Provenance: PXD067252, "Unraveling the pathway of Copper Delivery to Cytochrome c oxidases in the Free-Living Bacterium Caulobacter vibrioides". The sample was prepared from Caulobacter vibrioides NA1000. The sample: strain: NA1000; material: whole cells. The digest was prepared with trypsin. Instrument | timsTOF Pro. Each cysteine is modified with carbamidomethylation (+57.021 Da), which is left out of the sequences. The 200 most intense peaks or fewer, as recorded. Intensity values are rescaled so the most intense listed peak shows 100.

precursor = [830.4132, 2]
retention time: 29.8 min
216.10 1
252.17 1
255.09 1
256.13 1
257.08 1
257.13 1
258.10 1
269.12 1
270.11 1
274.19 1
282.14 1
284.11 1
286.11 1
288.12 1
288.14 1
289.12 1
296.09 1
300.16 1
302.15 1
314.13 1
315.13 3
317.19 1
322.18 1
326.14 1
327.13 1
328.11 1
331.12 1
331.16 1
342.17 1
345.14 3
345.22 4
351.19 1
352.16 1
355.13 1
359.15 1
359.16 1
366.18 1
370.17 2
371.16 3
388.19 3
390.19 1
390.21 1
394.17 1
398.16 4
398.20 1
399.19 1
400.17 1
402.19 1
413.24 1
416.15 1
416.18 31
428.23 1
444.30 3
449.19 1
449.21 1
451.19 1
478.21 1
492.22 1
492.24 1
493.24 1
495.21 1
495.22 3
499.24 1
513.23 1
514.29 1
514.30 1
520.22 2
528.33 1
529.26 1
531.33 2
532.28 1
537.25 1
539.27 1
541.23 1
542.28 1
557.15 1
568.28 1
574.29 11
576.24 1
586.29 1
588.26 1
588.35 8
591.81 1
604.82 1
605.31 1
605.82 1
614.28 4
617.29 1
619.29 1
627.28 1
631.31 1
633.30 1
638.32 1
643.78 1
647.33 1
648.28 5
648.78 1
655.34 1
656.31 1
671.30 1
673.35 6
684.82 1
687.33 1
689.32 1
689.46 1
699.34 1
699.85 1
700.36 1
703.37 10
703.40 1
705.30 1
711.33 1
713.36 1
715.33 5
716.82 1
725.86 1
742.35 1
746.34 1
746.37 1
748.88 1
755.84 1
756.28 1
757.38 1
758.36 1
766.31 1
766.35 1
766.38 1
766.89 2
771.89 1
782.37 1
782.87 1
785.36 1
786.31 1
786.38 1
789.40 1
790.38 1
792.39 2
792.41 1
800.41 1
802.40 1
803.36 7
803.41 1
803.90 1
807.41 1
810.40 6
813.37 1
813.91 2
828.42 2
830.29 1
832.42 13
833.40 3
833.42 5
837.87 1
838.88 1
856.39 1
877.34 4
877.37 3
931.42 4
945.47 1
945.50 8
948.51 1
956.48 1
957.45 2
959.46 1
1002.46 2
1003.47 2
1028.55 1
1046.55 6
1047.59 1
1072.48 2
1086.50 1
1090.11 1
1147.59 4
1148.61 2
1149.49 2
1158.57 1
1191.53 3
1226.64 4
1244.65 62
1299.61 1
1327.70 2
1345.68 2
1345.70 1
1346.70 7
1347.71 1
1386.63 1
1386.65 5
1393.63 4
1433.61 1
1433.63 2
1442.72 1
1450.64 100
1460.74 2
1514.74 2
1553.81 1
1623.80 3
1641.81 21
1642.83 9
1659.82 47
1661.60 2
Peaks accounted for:
274.19 → y2
345.22 → y3
444.30 → y4
531.33 → y5
588.35 → y6
703.37 → y7
832.42 → y8
945.50 → y9
1046.55 → y10
1147.59 → y11
1244.65 → y12
1345.70 → y13
673.35 → y13(2+)
766.38 → y15(2+)
315.13 → b4
416.18 → b5
513.23 → b6
614.28 → b7
715.33 → b8
828.42 → b9
957.45 → b10
1072.48 → b11
1386.65 → b15
514.30 → y5-NH3
1028.55 → y10-H2O
1226.64 → y12-H2O
1327.70 → y13-H2O
1442.72 → y14-H2O
1514.74 → y15-NH3
757.38 → y15-H2O(2+)
398.16 → b5-H2O
495.22 → b6-H2O
810.40 → b9-H2O
586.29 → a7
687.33 → a8
1659.82 → p
270.11 → int ADT-H2O
288.12 → int ADT
300.16 → int TPT
314.13 → int DTP
359.16 → int AADT
413.24 → int PTTL
542.28 → int PTTLE
833.42 → y8 isotope
Top candidate: GAADTPTTLEDGSVAVR
ID confidence: high, 99%
Modified residues: none | Calculated monoisotopic mass: 1658.8111 Da | Bond coverage: 13 of 16 | From protein: Iron-regulated outer membrane virulence protein (CCNA_01196, A0A0H3C8V7) | Position in protein: 192-208 | Measured neutral mass: 1658.812 Da | Order taken from the database: G1-A2, A3-D4, V16-R17